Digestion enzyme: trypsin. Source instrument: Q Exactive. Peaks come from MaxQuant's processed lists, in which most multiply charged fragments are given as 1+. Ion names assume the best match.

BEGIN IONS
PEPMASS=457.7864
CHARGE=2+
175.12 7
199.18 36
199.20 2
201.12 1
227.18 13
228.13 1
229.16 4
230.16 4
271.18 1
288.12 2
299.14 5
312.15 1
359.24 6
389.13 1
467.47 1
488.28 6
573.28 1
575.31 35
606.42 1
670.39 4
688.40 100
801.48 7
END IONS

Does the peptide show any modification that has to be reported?
None.

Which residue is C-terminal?
Residue: arginine (R).

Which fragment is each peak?
y6 at 688.40, a2 at 199.18, y5 at 575.31, b2 at 227.18, y7 at 801.48, y1 at 175.12, y4 at 488.28, y3 at 359.24, y6-H2O at 670.39, internal SEA at 288.12, y2-NH3 at 271.18, internal LS at 201.12

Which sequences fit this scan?
  LILSEAIR (0.99)